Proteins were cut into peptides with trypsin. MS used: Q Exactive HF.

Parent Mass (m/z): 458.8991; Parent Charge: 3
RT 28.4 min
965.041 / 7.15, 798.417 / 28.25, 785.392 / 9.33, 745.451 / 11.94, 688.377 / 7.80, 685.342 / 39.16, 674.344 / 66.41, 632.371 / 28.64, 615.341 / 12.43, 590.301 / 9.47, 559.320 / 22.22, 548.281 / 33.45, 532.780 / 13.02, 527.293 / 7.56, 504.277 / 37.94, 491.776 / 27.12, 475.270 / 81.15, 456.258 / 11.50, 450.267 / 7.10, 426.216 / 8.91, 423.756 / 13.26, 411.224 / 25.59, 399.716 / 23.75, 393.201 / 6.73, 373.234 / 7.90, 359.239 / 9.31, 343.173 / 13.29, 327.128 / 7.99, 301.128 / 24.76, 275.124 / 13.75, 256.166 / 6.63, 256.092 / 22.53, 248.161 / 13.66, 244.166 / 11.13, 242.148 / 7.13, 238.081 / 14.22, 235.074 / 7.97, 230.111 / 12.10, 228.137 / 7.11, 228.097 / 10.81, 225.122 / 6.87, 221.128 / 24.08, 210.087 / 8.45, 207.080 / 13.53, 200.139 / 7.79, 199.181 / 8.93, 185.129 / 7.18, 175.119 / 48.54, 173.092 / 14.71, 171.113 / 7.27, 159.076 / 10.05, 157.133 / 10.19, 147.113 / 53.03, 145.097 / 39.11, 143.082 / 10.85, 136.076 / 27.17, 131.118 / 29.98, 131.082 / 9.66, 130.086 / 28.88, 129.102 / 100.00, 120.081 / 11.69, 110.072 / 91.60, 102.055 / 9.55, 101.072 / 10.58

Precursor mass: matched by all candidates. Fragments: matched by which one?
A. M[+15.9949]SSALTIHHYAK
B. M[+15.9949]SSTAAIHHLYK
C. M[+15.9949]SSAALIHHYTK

Candidate C: M[+15.9949]SSAALIHHYTK. Looking at matched b and y ions, we get 4 for A, 3 for B and 12 for C.

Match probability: 0.99
Fragment annotation: 147.11 = y1; 248.16 = y2; 411.22 = y3; 548.28 = y4; 685.34 = y5; 343.17 = y5^2+; 798.42 = y6; 399.72 = y6^2+; 456.26 = y7^2+; 491.78 = y8^2+; 527.29 = y9^2+; 235.07 = b2; 129.10 = y1-18; 130.09 = y1-17; 207.08 = a2; 230.11 = int SAA; 256.17 = int AAL; 110.07 = imm H; 136.08 = imm Y